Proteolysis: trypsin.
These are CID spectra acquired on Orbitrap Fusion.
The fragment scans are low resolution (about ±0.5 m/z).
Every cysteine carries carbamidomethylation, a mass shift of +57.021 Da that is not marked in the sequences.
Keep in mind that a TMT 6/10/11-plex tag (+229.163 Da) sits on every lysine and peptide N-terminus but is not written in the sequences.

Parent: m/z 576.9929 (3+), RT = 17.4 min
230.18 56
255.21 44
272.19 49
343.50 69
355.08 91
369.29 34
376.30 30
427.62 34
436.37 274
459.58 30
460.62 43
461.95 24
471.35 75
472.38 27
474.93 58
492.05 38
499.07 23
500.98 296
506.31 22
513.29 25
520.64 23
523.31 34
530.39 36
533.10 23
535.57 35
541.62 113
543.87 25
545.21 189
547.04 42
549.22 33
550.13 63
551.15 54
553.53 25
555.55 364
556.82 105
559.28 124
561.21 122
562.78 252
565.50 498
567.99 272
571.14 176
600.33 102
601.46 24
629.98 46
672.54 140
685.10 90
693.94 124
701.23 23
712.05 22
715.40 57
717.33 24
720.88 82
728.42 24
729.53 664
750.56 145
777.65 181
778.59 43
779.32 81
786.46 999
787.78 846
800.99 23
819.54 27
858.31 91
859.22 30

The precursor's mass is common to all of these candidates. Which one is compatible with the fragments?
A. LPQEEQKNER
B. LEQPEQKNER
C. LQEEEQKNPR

Answer: C
b and y ions matched to peaks: 4 for A, 6 for B and 13 for C.

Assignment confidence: 0.99
Identified fragments:
ion	m/z
b8^2 or b4	729.53
y7^2	565.50
y6^2	500.98
y5^2	436.37
precursor-H2O^3	571.14
b7^2	672.54
y9^2	693.94
b3	600.33
b5	858.31
b8-NH3^2 or b8-H2O^2	720.88
b2	471.35
y2	272.19
y8^2	629.98
b5 isotope	859.22
b2 isotope	472.38
b3 isotope	601.46